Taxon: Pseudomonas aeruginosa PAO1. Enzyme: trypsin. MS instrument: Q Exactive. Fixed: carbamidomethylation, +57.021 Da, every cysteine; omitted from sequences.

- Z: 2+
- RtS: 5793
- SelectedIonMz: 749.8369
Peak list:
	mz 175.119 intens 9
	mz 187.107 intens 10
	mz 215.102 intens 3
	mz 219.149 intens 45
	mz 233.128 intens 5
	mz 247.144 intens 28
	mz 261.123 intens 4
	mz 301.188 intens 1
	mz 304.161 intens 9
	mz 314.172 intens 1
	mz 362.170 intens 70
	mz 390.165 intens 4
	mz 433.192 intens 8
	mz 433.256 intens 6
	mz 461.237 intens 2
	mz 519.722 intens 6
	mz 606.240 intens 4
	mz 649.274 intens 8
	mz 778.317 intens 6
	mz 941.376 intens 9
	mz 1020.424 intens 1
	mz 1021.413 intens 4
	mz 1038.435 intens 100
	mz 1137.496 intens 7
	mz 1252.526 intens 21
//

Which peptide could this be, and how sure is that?
  FVDVPYETDEER (confident, 99%)

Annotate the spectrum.
y1 = 175.119, VD-CO internal = 187.107, VD internal = 215.102, a2 = 219.149, PY-CO internal = 233.128, b2 = 247.144, PY internal = 261.123, y2 = 304.161, VDV internal = 314.172, b3 = 362.170, PYE internal = 390.165, b4 = 461.237, y8++ = 519.722, PYETD internal = 606.240, y5 = 649.274, y6 = 778.317, y7 = 941.376, y8-H2O = 1020.424, y8-NH3 = 1021.413, y8 = 1038.435, y9 = 1137.496, y10 = 1252.526